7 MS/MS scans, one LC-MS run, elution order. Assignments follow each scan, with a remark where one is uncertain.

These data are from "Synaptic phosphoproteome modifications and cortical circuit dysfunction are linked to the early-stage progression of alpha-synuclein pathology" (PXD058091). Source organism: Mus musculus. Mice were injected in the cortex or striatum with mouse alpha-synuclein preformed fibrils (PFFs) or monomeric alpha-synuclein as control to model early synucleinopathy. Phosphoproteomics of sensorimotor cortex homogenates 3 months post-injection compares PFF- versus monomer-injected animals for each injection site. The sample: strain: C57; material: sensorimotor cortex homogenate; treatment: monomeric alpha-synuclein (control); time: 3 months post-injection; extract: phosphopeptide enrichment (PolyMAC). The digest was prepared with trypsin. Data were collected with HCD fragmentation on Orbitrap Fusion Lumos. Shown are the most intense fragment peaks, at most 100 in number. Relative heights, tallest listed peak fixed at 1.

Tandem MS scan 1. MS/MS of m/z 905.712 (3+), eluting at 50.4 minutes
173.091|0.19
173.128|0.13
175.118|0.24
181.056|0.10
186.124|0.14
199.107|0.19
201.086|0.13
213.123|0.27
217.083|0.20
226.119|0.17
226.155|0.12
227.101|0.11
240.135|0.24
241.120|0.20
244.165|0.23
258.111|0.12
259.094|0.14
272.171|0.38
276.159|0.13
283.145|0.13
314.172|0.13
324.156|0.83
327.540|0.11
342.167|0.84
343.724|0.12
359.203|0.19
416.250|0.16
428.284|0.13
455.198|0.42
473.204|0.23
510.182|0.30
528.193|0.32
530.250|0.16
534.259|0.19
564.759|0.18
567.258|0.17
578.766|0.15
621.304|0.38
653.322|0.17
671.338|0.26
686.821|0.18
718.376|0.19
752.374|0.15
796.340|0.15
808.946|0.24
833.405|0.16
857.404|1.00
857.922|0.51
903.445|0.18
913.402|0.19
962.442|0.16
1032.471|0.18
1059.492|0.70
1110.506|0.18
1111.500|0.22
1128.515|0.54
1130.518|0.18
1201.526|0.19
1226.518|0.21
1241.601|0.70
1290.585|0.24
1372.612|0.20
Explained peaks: 175.118 is y1 +R, 272.171 is y2 +P, 359.203 is y3 +S, 671.338 is y6 +PQS, 567.258 is y10++, 528.193 is b5, 510.182 is b5-H2O
Suggested sequence: (pyro)-QAEDTISNASSQLSS(ph)PPTS(ph)PQSSPR - 30%; or (pyro)-QAEDTISNASSQLS(ph)SPPTS(ph)PQSSPR - 20%; or (pyro)-QAEDTISNASSQLS(ph)S(ph)PPTSPQSSPR - 5%; or (pyro)-QAEDTISNASSQLSS(ph)PPT(ph)SPQSSPR - 5%
These differ only in where the modification sits.

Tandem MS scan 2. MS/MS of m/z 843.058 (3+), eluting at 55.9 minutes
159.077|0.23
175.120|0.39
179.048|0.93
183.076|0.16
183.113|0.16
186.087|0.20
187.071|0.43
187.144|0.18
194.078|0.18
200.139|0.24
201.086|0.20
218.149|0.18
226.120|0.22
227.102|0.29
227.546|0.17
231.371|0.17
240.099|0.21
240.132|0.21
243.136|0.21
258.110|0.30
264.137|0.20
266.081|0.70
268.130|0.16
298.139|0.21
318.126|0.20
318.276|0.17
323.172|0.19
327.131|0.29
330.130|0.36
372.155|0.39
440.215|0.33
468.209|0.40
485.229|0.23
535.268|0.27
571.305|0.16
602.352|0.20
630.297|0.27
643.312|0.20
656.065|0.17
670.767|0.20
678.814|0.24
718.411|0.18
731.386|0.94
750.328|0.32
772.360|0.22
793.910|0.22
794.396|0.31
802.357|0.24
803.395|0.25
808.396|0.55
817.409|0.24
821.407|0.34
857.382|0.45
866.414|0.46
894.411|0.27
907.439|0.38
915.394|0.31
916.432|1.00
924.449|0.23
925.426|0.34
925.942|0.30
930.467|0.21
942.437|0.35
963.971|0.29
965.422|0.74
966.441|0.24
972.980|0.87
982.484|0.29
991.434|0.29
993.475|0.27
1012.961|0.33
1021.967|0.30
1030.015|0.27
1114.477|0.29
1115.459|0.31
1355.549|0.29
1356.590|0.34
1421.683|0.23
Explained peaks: 175.120 is y1 +R, 535.268 is y4 +C(cam)SL, 731.386 is y6 +PV, 857.382 is y15++, 965.422 is y17++ +TD, 1021.967 is y18++ +L, 187.071 is b2 +AD, 258.110 is b3 +A, 372.155 is b4 +N, 485.229 is b5 +L, 808.396 is y15-H3PO4++, 916.432 is y17-H3PO4++, 972.980 is y18-H3PO4++, 1012.961 is y18-H2O++, 240.099 is b3-H2O, 468.209 is b5-NH3, 159.077 is a2
Suggested sequence: ADANLLTDTGTESSPRS(ph)PVC(cam)SLR - 55%; or ADANLLTDTGTESS(ph)PRSPVC(cam)SLR - 20%; or ADANLLTDTGTES(ph)SPRSPVC(cam)SLR - 10%
These differ only in where the modification sits.

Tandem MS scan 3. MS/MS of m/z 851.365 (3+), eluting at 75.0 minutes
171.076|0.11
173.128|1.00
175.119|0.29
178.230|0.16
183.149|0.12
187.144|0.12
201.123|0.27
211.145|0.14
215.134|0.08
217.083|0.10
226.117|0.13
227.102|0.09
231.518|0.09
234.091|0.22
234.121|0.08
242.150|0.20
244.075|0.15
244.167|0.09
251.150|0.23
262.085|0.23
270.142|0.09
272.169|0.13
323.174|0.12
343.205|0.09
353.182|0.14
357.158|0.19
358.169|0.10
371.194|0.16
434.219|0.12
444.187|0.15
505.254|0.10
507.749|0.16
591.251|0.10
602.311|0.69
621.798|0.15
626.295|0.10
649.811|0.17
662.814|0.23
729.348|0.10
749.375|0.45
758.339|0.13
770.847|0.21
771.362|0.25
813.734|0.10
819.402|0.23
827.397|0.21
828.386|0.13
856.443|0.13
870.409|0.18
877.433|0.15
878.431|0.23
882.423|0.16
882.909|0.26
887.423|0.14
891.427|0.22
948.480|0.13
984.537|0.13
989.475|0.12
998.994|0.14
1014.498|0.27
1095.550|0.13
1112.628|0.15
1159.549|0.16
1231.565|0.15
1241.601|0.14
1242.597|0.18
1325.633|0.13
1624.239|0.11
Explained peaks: 175.119 is y1 +R, 434.219 is y3 +MQ, 505.254 is y4 +A, 602.311 is y5 +P, 749.375 is y6 +F, 877.433 is y7 +Q, 1014.498 is y8 +H, 507.749 is y8++, 591.251 is y9++ +S(ph), 201.123 is b2 +SI, 444.187 is b4-H2O, 173.128 is a2
Suggested sequence: SIC(cam)TLQITDT(ph)TGS(ph)HQFPAMQR - 25%; or SIC(cam)TLQIT(ph)DTTGS(ph)HQFPAMQR - 20%; or SIC(cam)T(ph)LQITDTTGS(ph)HQFPAMQR - 15%; or SIC(cam)TLQITDTT(ph)GS(ph)HQFPAMQR - 15%
These differ only in where the modification sits.

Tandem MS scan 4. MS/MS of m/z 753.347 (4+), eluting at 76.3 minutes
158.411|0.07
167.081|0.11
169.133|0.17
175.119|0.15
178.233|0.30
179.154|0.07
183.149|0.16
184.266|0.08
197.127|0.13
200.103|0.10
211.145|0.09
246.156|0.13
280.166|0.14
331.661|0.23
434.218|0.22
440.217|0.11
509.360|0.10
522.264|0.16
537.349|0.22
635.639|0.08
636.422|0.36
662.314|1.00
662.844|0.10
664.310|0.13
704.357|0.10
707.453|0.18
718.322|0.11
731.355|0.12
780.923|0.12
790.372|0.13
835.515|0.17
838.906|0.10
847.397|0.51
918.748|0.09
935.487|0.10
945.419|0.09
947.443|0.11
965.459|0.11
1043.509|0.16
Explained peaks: 175.119 is y1 +R, 246.156 is y2 +A, 434.218 is y4 +GM, 662.314 is y6 +PM, 331.661 is y6++, 790.372 is y7 +Q, 847.397 is y8 +G, 1043.509 is y10 +PV, 522.264 is y10++, 537.349 is b5, 636.422 is b6 +V, 707.453 is b7 +A, 835.515 is b8 +Q, 509.360 is a5, 169.133 is PV-CO internal, 183.149 is IP-CO internal, 197.127 is PV internal, 200.103 is AQ internal, 211.145 is IP internal
Suggested sequence: GRIPIVAQNSEEES(ph)PLS(ph)PVGQPMGMAR - 55%; or GRIPIVAQNS(ph)EEES(ph)PLSPVGQPMGMAR - 20%; or GRIPIVAQNS(ph)EEESPLS(ph)PVGQPMGMAR - 15%
These differ only in where the modification sits.

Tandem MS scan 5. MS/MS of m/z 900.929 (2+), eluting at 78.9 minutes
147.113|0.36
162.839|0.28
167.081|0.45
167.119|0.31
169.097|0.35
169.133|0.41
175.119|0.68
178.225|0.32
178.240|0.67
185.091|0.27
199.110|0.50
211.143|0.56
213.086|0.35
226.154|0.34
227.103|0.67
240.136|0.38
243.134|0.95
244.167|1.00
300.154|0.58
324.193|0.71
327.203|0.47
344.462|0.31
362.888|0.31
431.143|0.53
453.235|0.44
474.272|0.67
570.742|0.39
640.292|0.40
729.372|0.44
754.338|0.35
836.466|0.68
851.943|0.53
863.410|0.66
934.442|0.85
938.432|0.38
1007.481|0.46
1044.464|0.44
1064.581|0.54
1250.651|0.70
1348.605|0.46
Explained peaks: 147.113 is y1 +K, 244.167 is y2 +P, 863.410 is y6, 934.442 is y7 +A, 324.193 is b3 +(pyro)-QVL, 453.235 is b4 +E, 226.154 is y2-H2O, 327.203 is y3-H3PO4, 474.272 is y4-H3PO4, 836.466 is y7-H3PO4, 1064.581 is y9-H3PO4, 1250.651 is y11-H3PO4, 851.943 is precursor-H3PO4++, 243.134 is LE internal, 300.154 is LEG internal, 431.143 is EGED internal
Suggested sequence: (pyro)-QVLEGEDIAYKFT(ph)PK - 99%

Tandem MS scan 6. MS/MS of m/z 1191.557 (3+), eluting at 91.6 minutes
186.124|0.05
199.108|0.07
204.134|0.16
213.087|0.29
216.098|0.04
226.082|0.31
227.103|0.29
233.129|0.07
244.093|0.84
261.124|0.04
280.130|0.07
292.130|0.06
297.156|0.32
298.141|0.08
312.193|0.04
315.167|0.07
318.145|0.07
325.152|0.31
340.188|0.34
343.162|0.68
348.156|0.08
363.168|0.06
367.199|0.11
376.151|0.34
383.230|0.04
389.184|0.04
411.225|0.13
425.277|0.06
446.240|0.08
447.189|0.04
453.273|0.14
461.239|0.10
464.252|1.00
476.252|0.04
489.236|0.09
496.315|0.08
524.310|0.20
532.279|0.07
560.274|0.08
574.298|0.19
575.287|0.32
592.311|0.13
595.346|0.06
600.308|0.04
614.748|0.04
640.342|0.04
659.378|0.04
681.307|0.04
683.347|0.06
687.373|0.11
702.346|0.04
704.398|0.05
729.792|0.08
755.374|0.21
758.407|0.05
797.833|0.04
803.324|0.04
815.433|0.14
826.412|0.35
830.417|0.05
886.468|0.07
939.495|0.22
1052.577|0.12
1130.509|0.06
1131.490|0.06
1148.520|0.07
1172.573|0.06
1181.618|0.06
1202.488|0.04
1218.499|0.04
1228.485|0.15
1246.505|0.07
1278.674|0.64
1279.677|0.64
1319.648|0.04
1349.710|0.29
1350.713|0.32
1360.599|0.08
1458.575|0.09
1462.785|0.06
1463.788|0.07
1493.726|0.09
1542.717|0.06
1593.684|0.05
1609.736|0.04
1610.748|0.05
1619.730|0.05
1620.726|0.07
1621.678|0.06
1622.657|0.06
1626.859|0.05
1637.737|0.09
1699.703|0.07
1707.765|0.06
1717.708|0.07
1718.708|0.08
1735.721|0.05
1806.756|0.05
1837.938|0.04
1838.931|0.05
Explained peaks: 204.134 is y2 +GK, 367.199 is y3 +Y, 464.252 is y4 +P, 592.311 is y5 +Q, 755.374 is y6 +Y, 826.412 is y7 +A, 939.495 is y8 +I, 1052.577 is y9 +I, 1181.618 is y10 +E, 1278.674 is y11 +P, 1349.710 is y12 +A, 1462.785 is y13 +I, 1837.938 is y16 +PDY, 244.093 is b2 +EN, 343.162 is b3 +V, 1735.721 is b15, 186.124 is y2-H2O, 446.240 is y4-H2O, 575.287 is y5-NH3, 226.082 is b2-H2O, 325.152 is b3-H2O, 1172.573 is b11-H3PO4, 1319.648 is b12-H3PO4, 1637.737 is b15-H3PO4, 1717.708 is b15-H2O, 1718.708 is b15-NH3, 216.098 is a2, 315.167 is a3, 199.108 is TP internal, 213.087 is PD internal, 227.103 is PE internal, 233.129 is PY-CO internal, 261.124 is PY internal, 280.130 is APE-H2O internal, 292.130 is YQ internal, 298.141 is APE internal, 318.145 is PYG internal, 340.188 is PEI internal, 363.168 is AYQ internal, 376.151 is PDY internal, 389.184 is YQP internal, 411.225 is IAPE internal, 453.273 is PEII internal, 476.252 is IAYQ internal, 489.236 is PDYI internal, 524.310 is PEIIA internal, 560.274 is PDYIA internal, 687.373 is PEIIAY internal, 1279.677 is y11 13C, 1350.713 is y12 13C, 1463.788 is y13 13C, 1838.931 is y16 13C
Suggested sequence: ENVFPGS(ph)TTRTFC(cam)GTPDYIAPEIIAYQPYGK - 40%; or ENVFPGSTTRTFC(cam)GT(ph)PDYIAPEIIAYQPYGK - 15%; or ENVFPGST(ph)TRTFC(cam)GTPDYIAPEIIAYQPYGK - 15%; or ENVFPGSTTRT(ph)FC(cam)GTPDYIAPEIIAYQPYGK - 15%
These differ only in where the modification sits.

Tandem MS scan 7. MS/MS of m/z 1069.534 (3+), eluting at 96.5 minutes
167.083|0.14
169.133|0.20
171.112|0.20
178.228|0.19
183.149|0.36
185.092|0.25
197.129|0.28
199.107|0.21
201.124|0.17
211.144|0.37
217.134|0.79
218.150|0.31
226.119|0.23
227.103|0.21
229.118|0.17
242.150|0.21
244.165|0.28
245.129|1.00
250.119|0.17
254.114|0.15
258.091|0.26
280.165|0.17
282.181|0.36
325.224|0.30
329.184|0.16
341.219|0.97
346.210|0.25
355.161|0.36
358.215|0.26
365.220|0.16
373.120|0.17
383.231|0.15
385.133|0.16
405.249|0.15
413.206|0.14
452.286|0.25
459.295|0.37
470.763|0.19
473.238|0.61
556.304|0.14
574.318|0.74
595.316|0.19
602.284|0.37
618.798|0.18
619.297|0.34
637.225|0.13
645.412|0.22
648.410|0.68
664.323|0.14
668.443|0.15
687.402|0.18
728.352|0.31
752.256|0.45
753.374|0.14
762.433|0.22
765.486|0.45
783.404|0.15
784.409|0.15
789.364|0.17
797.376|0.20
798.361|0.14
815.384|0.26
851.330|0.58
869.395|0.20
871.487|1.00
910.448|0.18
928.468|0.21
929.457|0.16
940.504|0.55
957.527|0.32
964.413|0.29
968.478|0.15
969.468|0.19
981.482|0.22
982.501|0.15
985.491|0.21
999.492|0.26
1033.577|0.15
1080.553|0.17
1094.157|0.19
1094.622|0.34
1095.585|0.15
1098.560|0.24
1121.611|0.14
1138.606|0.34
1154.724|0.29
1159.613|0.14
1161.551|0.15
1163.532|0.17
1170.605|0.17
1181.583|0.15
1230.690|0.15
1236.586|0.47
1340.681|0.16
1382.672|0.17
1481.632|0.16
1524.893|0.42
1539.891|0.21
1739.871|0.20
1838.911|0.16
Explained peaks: 218.150 is y2 +AK, 346.210 is y3 +Q, 459.295 is y4 +L, 574.318 is y5 +D, 687.402 is y6 +I, 871.487 is y8 +PS, 1236.586 is y11 +PTS(ph), 618.798 is y11++, 797.376 is y14++ +IDE, 171.112 is b2 +VA, 452.286 is b5 +PLA, 985.491 is b10, 1098.560 is b11 +L, 201.124 is y2-NH3, 329.184 is y3-NH3, 556.304 is y5-H2O, 940.504 is y9-H3PO4, 470.763 is y9-H3PO4++, 1138.606 is y11-H3PO4, 1382.672 is y13-H3PO4, 1739.871 is y16-H3PO4, 1080.553 is b11-H2O, 282.181 is APL internal, 358.215 is IPF internal, 383.231 is PLAT internal, 473.238 is PFID internal, 602.284 is PFIDE internal
Suggested sequence: VAPLATTEDSLASIPFIDEPTS(ph)PSIDLQAK - 98%